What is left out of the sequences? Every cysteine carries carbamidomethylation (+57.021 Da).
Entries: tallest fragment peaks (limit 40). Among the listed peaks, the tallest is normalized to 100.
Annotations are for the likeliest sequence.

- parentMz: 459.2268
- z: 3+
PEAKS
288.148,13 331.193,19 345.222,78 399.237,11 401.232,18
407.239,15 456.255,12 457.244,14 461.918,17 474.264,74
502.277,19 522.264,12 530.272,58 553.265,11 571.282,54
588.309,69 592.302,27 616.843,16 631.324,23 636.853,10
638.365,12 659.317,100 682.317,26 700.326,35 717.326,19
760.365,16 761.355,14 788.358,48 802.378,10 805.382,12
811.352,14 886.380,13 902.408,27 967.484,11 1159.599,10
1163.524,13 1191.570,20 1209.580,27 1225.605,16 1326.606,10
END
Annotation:
y3 +GLR	345.222
y4 +E	474.264
y5 +N	588.309
b2 +MR	288.148
b3 +L	401.232
b4 +E	530.272
b5 +E	659.317
b6 +E	788.358
b7 +N	902.408
y4-H2O	456.255
y5-NH3	571.282
y6-NH3	700.326
a4	502.277
a5	631.324
a6	760.365
Peptide: MRLEEENEGLR
ID confidence: confident
Chemical formula: C55H94N18O21S
Theoretical neutral mass: 1374.6562 Da
Bonds covered: 7 of 10
Protein match: Microtubule cross-linking factor 2 (Mtcl2, E1U8D0)
Position in protein: 323-333
Observed mass: 1374.659 Da
Order not shown by the fragments: M1-R2, G9-R11

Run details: Origin (species): Mus musculus. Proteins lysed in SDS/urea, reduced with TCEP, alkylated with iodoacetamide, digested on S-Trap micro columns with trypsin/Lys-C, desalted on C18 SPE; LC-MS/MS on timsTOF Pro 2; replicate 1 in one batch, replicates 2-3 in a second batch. For digestion, trypsin was used. Run on timsTOF Pro 2. Fragments with a clear isotope pattern were recalculated as singly charged ions.